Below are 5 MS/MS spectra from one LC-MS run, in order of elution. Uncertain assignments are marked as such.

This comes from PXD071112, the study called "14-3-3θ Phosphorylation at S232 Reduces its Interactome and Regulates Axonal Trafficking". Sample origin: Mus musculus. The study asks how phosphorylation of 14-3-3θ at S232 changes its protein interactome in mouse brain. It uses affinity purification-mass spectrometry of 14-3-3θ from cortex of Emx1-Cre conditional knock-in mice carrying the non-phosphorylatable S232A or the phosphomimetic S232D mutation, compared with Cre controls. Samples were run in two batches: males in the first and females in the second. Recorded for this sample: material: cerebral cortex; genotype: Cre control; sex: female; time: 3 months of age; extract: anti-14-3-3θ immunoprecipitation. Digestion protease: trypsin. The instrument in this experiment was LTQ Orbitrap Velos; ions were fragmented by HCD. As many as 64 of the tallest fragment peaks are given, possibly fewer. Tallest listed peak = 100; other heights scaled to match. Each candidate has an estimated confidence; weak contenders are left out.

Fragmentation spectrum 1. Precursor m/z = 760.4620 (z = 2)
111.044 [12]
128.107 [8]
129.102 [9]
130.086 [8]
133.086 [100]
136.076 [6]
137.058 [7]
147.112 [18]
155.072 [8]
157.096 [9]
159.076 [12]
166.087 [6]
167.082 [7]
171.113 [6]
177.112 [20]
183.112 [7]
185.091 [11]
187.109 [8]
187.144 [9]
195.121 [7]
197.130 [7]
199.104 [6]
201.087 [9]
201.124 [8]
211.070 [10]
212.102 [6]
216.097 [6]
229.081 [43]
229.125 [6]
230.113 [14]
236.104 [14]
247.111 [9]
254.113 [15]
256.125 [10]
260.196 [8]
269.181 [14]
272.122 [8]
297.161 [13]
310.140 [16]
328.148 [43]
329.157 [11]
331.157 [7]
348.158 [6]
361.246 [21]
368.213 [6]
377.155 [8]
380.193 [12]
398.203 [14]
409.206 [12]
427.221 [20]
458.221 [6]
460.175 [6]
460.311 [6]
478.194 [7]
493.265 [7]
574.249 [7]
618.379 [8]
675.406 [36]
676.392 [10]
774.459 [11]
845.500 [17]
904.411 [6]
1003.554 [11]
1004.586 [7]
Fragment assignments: no assignments
Best match: unidentified

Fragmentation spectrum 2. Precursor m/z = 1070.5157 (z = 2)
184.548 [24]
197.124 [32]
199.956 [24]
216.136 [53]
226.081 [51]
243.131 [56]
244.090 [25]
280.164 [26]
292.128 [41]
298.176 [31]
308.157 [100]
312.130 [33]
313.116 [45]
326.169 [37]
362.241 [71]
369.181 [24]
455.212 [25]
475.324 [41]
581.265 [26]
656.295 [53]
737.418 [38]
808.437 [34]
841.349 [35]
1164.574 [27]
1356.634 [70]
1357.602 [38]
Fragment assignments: b(3)-H2O (308.157), y(3) (362.241), b(6) (656.295), y(4) (475.324), int GAY (292.128), y(6) (737.418), b(3) (326.169), a(3) (298.176), b(4) (455.212)
Best match: Q(-17.03)TIENSQGAYQEAFDISKK - 20% or QTIENSQ(-17.03)GAYQEAFDISKK - 10% or QTIENSQGAYQ(-17.03)EAFDISKK - 5% or something unlisted - 65%

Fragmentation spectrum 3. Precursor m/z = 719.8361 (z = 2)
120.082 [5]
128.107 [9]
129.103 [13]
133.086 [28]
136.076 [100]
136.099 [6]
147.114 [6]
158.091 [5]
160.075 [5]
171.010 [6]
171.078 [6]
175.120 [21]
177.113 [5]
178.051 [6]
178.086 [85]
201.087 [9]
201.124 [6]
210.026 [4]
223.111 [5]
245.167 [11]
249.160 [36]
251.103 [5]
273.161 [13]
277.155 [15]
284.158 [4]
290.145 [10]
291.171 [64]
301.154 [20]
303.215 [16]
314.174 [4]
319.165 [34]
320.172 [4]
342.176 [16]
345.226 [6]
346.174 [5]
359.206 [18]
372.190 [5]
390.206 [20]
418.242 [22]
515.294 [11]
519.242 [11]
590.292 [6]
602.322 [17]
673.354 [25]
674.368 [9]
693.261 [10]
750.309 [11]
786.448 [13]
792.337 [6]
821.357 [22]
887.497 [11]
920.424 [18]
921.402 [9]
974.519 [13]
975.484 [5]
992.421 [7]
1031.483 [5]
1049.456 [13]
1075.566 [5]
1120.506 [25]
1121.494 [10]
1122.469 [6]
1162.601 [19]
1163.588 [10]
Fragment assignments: Imm-Y (136.076), a(1) (178.086), a(2) (291.171), b(2) (319.165), y(10) (1120.506), y(7) (821.357), y(3) (418.242), b(3) (390.206), b(2)-H2O (301.154), y(8) (920.424), y(2) (303.215), y(9) (1049.456), y(1)-H2O (129.103), y(6) (750.309), b(4) (519.242), int AE (201.087), y(5) (590.292), y(1) (147.114), b(3)-H2O (372.190), int LAE (314.174)
Best match: (+42.01)-YLAEVAC(+57.02)GDDRK - 80% or something unlisted - 20%

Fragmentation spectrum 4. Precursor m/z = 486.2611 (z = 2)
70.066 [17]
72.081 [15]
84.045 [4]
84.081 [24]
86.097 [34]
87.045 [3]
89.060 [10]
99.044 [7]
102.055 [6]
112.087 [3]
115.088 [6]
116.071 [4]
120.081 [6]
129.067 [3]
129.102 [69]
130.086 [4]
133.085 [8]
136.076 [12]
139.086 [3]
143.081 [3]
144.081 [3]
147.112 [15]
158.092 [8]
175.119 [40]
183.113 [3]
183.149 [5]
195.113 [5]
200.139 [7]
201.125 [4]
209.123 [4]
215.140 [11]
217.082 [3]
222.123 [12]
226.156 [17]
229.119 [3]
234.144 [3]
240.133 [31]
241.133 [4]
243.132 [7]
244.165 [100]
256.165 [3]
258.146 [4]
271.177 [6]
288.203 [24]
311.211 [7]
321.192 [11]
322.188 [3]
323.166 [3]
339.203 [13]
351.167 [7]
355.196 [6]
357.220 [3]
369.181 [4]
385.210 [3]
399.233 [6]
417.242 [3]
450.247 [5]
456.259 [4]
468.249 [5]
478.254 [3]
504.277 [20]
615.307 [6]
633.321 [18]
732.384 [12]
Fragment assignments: y(1) (175.119), Imm-L/I (86.097), b(2) (240.133), Imm-K-NH3 (84.081), y(2) (288.203), y(4) (504.277), y(5) (633.321), Imm-V (72.081), b(3) (339.203), y(6) (732.384), b(2)-H2O (222.123), b(3)-H2O (321.192), y(1)-NH3 (158.092), a(3) (311.211), y(3)-H2O (399.233), Imm-E (102.055), y(5)-H2O (615.307), y(2)-NH3 (271.177), b(4) (468.249), a(1) (84.045), Imm-R-NH3 (112.087), y(3) (417.242)
Best match: (-18.01)-EKVESELR - 70% or something unlisted - 30%

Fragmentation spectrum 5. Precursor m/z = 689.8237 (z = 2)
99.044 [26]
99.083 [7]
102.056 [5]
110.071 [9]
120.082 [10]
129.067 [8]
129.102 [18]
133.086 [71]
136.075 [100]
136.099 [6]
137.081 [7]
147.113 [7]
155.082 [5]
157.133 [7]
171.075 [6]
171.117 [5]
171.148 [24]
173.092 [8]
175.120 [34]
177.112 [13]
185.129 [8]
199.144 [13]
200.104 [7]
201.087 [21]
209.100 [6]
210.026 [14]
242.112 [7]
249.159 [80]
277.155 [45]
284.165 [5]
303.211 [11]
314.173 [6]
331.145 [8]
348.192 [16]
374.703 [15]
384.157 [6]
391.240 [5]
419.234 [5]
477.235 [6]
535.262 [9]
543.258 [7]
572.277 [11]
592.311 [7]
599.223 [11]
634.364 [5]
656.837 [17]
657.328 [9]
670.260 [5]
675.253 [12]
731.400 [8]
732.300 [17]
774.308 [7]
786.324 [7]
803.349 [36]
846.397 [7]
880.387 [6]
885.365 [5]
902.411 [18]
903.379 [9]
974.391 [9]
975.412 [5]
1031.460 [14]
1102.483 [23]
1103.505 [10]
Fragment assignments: Imm-Y (136.075), a(2) (249.159), b(2) (277.155), y(7) (803.349), y(10) (1102.483), int AE (201.087), y(8) (902.411), y(1)-H2O (129.102), y(6) (732.300), b(3) (348.192), y(9) (1031.460), y(2) (303.211), y(5) (572.277), int VAC(+57.02) (331.145), int AE-CO (173.092), int LA (185.129), y(1) (147.113), y(7)-NH3 (786.324), Imm-Y iso1 (137.081), int LA-CO (157.133), int LAE (314.173), b(4) (477.235), Imm-E (102.056)
Best match: YLAEVAC(+57.02)GD(-18.01)DRK - 45% or YLAEVAC(+57.02)GDD(-18.01)RK - 45%